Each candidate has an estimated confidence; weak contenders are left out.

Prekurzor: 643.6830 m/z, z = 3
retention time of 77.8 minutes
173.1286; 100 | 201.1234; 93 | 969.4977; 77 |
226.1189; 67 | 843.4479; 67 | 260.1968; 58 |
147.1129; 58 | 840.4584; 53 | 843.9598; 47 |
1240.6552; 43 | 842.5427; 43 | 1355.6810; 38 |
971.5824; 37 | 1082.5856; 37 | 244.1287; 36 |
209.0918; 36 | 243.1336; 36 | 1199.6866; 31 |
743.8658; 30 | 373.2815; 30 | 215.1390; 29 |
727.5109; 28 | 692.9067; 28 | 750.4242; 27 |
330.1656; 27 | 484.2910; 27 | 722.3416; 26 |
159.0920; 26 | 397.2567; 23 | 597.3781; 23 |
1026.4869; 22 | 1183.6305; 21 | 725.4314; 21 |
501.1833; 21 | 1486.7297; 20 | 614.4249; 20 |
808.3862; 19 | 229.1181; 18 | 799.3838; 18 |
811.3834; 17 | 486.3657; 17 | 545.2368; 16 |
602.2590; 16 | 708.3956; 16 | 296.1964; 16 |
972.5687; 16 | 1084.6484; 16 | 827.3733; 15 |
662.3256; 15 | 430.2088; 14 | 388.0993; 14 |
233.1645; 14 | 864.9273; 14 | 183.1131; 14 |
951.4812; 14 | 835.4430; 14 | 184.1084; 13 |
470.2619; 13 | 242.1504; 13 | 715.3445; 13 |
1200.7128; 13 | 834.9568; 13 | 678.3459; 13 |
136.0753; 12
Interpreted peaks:
| m/z | ion |
|---|---|
| 226.1189 | b2-H2O |
| 260.1968 | y2 |
| 147.1129 | y1 |
| 842.5427 | y7 |
| 971.5824 | y8 |
| 244.1287 | b2 |
| 1199.6866 | y10 |
| 373.2815 | y3 |
| 727.5109 | y6 |
| 692.9067 | y12(2+) |
| 750.4242 | y13(2+) |
| 722.3416 | b12(2+) |
| 159.0920 | imm(W) |
| 614.4249 | y5 |
| 486.3657 | y4 |
| 545.2368 | b4 |
| 602.2590 | b5 |
| 827.3733 | b7-H2O |
| 430.2088 | b3 |
| 470.2619 | internal DLQI |
| 834.9568 | y14-NH3(2+) |
Call: DKWDGKDLEDLQILIK
Assignment confidence: high
Alternative assignments: none close
Modifications: none
Calculated monoisotopic mass: 1928.0255 Da
Mass error: +0.9 ppm
Protein match: Aconitate hydratase, mitochondrial (ACO2, Q99798)
Observed mass: 1928.027 Da
Residues the ladder does not order: D1-K2, D7-L8

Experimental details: Origin (species): Homo sapiens. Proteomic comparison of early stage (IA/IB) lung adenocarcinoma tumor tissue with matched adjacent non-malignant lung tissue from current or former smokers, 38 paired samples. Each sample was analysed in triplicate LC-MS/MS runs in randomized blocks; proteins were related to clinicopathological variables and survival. Sample conditions: material: lung tissue; clinical group: lung adenocarcinoma tumor; method: nanoLC-MS/MS, Q Exactive Plus, data-dependent, label-free. Precursors were fragmented using HCD.